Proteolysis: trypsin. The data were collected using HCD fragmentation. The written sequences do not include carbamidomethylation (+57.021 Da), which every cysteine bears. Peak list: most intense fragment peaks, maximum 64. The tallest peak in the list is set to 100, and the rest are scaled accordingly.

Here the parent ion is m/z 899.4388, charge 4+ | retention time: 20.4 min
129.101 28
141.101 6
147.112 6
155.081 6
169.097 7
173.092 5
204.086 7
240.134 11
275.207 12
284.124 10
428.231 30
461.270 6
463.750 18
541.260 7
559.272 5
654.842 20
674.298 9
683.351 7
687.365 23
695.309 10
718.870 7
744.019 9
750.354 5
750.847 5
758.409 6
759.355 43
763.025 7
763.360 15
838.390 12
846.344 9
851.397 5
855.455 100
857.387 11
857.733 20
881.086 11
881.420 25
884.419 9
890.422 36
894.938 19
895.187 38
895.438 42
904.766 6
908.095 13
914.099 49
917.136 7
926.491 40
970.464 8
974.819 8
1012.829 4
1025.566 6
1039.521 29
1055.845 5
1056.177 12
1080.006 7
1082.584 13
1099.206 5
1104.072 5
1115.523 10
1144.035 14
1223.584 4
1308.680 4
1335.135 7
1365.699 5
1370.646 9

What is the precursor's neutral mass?
3593.726 Da, from (m/z − 1.00728) × 4.

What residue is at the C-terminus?
Lysine (K).

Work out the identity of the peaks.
{"147.112": "y1", "275.207": "y2", "461.270": "y4", "687.365": "y6", "758.409": "y7", "855.455": "y8", "428.231": "y8²⁺", "926.491": "y9", "463.750": "y9²⁺", "1025.566": "y10", "1082.584": "y11", "1308.680": "y13", "654.842": "y13²⁺", "1365.699": "y14", "683.351": "y14²⁺", "718.870": "y15²⁺", "1039.521": "y21²⁺", "917.136": "y27³⁺", "1012.829": "y30³⁺", "1055.845": "y31³⁺", "173.092": "b2", "559.272": "b5", "674.298": "b6", "846.344": "b8", "695.309": "b13²⁺", "759.355": "b14²⁺", "851.397": "b16²⁺", "1080.006": "b20²⁺", "1115.523": "b21²⁺", "744.019": "b21³⁺", "1144.035": "b22²⁺", "763.025": "b22³⁺", "838.390": "b24³⁺", "1335.135": "b26²⁺", "890.422": "b26³⁺", "1370.646": "b27²⁺", "914.099": "b27³⁺", "129.101": "y1-H2O", "155.081": "b2-H2O", "284.124": "b3-H2O", "541.260": "b5-H2O", "750.354": "b14-H2O²⁺", "750.847": "b14-NH3²⁺", "894.938": "precursor-H2O⁴⁺", "895.187": "precursor-NH3⁴⁺", "141.101": "int(AP-CO)", "169.097": "int(AP)", "240.134": "int(APA)", "763.360": "b22³⁺ M+1", "895.438": "precursor-NH3⁴⁺ M+1", "1056.177": "y31³⁺ M+1"}

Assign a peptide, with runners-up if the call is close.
{"ATEKEN(deam)GDKSEAQKPSEKAEAGPEGVAPAPEGEKK": "confident"}

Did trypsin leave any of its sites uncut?
4 skipped, after K4, K9, K18 and K34.

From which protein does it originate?
Hypoxia up-regulated protein 1 (HYOU1, Q9Y4L1), residues 652 to 686.

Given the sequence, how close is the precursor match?
Theory gives m/z 899.4406; the error is then -2.0 ppm.

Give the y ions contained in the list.
y1, y2, y4, y6, y7, y8, y9, y10, y11, y13, y14, y15, y21, y27, y30 and y31.